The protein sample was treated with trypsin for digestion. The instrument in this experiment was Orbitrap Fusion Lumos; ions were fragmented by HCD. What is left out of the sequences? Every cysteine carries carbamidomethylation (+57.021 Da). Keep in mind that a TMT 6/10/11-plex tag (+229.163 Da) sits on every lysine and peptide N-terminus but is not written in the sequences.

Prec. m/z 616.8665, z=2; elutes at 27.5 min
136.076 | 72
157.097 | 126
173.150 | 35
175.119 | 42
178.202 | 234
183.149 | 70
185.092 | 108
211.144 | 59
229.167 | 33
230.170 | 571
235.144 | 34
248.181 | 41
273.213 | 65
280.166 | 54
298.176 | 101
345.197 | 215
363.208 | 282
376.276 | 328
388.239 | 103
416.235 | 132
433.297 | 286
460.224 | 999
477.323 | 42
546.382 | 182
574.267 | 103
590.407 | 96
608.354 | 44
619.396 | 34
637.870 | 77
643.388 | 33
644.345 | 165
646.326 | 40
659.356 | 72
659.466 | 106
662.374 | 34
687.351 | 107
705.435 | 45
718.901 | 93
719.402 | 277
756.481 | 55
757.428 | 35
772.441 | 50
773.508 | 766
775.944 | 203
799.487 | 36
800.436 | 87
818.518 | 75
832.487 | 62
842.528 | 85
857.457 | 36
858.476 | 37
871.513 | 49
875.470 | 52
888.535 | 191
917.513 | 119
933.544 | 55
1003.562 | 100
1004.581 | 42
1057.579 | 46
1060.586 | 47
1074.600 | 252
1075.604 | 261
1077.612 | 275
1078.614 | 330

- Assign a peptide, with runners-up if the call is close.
  DN[Deamidated]NLLGK
Confidence: very strong

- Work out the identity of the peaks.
  376.276: y1+, 433.297: y2+, 546.382: y3+, 659.466: y4+, 773.508: y5+, 888.535: y6+, 345.197: b1+, 460.224: b2+, 574.267: b3+, 687.351: b4+, 800.436: b5+, 857.457: b6+, 756.481: y5-NH3+, 871.513: y6-NH3+, 659.356: a4+, 772.441: a5+, 608.354: p-NH3++, 230.170: whole tag

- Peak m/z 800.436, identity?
  m/z 800.436: b5+, the first 5 residues (DNNLL), charge 1+.